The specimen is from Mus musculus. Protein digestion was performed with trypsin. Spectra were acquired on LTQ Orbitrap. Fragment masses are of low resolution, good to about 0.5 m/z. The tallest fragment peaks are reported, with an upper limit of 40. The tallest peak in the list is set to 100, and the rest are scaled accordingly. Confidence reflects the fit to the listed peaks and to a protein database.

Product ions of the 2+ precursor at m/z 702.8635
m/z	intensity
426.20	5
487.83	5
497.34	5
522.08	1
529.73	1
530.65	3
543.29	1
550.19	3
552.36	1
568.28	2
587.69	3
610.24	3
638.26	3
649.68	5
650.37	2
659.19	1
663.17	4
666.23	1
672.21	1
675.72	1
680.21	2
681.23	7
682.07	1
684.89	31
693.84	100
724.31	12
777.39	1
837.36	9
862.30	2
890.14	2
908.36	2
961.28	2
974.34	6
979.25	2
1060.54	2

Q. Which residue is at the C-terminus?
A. Arginine, R.

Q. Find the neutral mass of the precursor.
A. Taking the proton mass 1.00728 off the m/z and then multiplying by 2 gives 1403.712 Da.

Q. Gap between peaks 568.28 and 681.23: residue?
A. A residue mass of 113.08, that of leucine or isoleucine (L/I), matches the observed gap of 112.95.

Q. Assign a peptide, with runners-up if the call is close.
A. ETAEHLNLAGTSR[Label:13C(6)]
Confidence: 99%

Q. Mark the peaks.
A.
mz,ion
426.20,y4
497.34,y5
610.24,y6
724.31,y7
837.36,y8
974.34,y9
487.83,y9++
587.69,y11++
638.26,y12++
568.28,b5
681.23,b6
908.36,b8
550.19,b5-H2O
663.17,b6-H2O
693.84,p-H2O++
682.07,b6 isotope